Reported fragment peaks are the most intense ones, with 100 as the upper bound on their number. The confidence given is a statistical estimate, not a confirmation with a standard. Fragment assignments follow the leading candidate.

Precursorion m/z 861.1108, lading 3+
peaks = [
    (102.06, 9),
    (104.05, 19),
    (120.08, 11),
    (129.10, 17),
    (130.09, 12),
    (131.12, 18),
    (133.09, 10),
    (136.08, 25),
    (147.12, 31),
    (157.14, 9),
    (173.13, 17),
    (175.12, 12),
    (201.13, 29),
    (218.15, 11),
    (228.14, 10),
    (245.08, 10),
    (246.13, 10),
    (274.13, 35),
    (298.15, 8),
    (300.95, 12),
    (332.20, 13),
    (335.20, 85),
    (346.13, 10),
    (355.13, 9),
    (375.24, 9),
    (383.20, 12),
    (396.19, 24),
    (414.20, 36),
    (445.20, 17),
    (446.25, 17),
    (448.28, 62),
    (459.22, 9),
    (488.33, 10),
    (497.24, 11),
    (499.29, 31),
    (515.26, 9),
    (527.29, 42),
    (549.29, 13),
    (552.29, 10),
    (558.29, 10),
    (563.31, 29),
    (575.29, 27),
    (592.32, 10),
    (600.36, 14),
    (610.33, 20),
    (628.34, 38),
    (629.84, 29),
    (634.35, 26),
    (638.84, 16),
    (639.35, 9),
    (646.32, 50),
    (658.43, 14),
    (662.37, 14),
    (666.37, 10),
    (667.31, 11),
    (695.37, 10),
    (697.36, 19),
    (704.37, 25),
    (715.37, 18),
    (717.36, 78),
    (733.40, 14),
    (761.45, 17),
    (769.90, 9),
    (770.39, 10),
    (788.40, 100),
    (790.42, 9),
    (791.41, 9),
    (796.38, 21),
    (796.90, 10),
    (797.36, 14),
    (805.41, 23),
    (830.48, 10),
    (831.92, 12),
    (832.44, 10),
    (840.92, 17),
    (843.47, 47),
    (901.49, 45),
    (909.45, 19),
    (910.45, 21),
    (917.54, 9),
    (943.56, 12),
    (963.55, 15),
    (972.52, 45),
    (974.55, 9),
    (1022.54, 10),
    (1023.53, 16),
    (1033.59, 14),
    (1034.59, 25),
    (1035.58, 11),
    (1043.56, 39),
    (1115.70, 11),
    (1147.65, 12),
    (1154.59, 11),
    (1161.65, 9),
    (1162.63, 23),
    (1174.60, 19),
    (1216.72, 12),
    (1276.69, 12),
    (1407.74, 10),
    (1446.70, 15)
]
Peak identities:
y(1) 147.12
y(2) 218.15
y(3) 332.20
y(5) 575.29
y(6) 646.32
y(7) 717.36
y(8) 788.40
y(9) 901.49
y(10) 972.52
y(11) 1043.56
y(12) 1174.60
b(5) 549.29
b(6) 662.37
b(7) 761.45
b(9) 917.54
b(10) 974.55
b(13)^2+ 610.33
b(14) 1276.69
b(14)^2+ 638.84
b(15) 1407.74
b(15)^2+ 704.37
b(16)^2+ 769.90
b(17)^2+ 805.41
b(18)^2+ 840.92
y(1)-H2O 129.10
y(1)-NH3 130.09
y(2)-NH3 201.13
y(8)-H2O 770.39
b(14)-H2O^2+ 629.84
b(15)-H2O^2+ 695.37
b(18)-H2O^2+ 831.92
internal MAA 274.13
E immonium 102.06
M immonium 104.05
Peptide call: TNPHVIVVGGGTSGMMAAIAAAENNAK
Chance of being right: 99%
Other candidates: n/a
Mass error: +12.3 ppm | Share of listed intensity explained: 42% | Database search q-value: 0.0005 | Measured neutral mass: 2580.311 Da

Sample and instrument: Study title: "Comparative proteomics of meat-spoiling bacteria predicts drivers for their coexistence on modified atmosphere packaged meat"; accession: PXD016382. Sample conditions: material: bacterial cells; medium: meat simulation medium; time: exponential growth phase. Enzyme used for proteolysis: trypsin. The peptide ions were fragmented by HCD; the mass spectrometer was Q Exactive HF-X.